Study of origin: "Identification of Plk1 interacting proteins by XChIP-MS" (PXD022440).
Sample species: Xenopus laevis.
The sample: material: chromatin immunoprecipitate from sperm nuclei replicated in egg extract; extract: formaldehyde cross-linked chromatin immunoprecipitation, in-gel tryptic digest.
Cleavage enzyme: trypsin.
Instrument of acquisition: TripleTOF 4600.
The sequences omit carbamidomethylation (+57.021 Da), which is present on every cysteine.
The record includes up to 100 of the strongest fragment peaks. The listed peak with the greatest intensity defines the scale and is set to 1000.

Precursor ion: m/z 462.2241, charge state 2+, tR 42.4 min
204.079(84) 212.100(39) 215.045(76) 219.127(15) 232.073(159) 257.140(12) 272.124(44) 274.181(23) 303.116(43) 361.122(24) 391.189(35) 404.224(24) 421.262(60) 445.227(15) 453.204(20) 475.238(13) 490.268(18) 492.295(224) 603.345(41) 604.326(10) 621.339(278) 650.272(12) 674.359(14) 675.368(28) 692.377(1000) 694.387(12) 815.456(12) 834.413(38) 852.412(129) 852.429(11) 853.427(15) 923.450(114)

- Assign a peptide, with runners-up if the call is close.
  1) ACAEAFVR - very strong, 99%

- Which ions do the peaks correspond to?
  y6+: 692.377
y5+: 621.339
y4+: 492.295
b2+: 232.073
y7+: 852.412
parent+: 923.450
a2+: 204.079
y3+: 421.262
int. AEA: 272.124
b3+: 303.116
y7-H2O+: 834.413
int. CAE: 361.122
y3-NH3+: 404.224
y6-H2O+: 674.359
b6+: 650.272
y5-NH3+: 604.326